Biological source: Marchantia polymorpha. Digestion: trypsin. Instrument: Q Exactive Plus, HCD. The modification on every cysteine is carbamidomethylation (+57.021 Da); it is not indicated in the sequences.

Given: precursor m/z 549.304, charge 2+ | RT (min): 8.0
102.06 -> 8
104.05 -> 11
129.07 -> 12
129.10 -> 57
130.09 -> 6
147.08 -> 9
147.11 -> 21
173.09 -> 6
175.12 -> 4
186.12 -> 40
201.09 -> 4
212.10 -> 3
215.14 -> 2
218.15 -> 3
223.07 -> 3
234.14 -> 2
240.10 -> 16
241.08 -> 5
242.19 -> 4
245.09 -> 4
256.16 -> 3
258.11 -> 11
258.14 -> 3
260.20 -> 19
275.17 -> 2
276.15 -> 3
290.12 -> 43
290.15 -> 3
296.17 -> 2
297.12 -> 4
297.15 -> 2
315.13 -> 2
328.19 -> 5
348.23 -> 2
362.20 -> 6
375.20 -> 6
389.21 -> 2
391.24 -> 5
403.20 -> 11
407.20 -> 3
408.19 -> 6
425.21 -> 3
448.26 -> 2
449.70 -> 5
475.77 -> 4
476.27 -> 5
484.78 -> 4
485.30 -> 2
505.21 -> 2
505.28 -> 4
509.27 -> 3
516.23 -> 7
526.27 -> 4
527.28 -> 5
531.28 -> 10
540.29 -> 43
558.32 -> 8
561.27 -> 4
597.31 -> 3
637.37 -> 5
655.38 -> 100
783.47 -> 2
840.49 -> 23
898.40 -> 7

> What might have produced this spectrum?
EQGKPPVSGAK - 0.99

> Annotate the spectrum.
y1 (147.11); y2 (218.15); y3 (275.17); y4 (362.20); y6 (558.32); y7 (655.38); y7^2+ (328.19); y8 (783.47); y9 (840.49); y10^2+ (484.78); b2 (258.11); b3 (315.13); y1-H2O (129.10); y1-NH3 (130.09); y3-NH3 (258.14); y7-H2O (637.37); y10-H2O^2+ (475.77); y10-NH3^2+ (476.27); b2-H2O (240.10); b2-NH3 (241.08); b3-H2O (297.12); b4-H2O (425.21); a1 (102.06); parent-H2O^2+ (540.29); GA internal (129.07); GK internal (186.12); PPVSGA internal (509.27)